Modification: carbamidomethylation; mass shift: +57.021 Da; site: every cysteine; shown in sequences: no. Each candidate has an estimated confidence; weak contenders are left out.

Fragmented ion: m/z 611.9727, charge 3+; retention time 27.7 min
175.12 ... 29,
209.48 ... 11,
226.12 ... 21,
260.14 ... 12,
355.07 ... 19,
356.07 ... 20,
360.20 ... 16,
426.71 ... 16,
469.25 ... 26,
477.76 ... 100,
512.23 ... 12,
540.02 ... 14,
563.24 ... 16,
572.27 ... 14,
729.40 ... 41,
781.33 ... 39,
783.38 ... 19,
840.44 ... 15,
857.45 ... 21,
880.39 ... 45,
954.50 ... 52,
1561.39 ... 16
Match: VSHMGPDGVPQQQLGQR (confidence 0.90)
PTMs: none
Chemical formula: C76H124N26O25S
Calculated mass: 1832.8952 Da
Explained intensity: 73%
Cleavages seen: 7 of 16
Order not shown by the fragments: V1-G5, P6-G8, Q12-L14, G15-Q16
Peak identities: y1 at 175.12; internal-PQ at 226.12; y3 at 360.20; y8-NH3 2+ at 469.25; y8 2+ at 477.76; b5 at 512.23; y6 at 729.40; b8 at 781.33; y7-NH3 at 840.44; y7 at 857.45; b9 at 880.39; y8 at 954.50

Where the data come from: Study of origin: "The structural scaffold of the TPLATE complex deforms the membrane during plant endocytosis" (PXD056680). Taxonomy: Arabidopsis thaliana. Protease: trypsin.